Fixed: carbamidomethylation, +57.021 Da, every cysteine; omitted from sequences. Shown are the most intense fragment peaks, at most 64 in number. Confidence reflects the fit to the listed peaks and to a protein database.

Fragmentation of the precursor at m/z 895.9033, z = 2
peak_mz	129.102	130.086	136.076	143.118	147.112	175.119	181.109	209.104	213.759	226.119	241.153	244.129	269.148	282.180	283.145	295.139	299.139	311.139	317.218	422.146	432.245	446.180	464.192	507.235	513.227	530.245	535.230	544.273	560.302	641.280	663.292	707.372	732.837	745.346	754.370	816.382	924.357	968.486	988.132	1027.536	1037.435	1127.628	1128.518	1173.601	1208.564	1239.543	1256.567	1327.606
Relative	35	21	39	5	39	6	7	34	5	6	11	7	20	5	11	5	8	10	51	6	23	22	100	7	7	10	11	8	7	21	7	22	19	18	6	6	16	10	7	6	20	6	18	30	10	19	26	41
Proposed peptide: YYHAQCNFFQDGLK 0.99
Modifications: only the fixed ones
Formula: C82H111N21O23S
Theoretical neutral mass: 1789.7882 Da
Explained intensity: 69%
Bonds covered: 10 of 13
Protein match: Arf-GAP with SH3 domain, ANK repeat and PH domain-containing protein 1 (Asap1, Q9QWY8)
Position in protein: 243-256
Observed mass: 1789.792 Da
Fragment ions:
147.112	y1
317.218	y3
432.245	y4
560.302	y5
707.372	y6
968.486	y8
1128.518	y9
1256.567	y10
1327.606	y11
732.837	y12(2+)
464.192	b3
535.230	b4
663.292	b5
129.102	y1-H2O
130.086	y1-NH3
1239.543	y10-NH3
446.180	b3-H2O
299.139	a2
507.235	a4
181.109	HA-CO internal
209.104	HA internal
422.146	CNF internal
136.076	imm(Y)

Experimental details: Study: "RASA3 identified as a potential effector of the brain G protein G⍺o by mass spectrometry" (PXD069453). Derived from Mus musculus. Sample conditions: material: whole brain lysate immunoprecipitate; treatment: control IgG IP; extract: gel plug in-gel tryptic digest. The sample was digested using trypsin. Tandem mass spectra were obtained on Q Exactive Plus.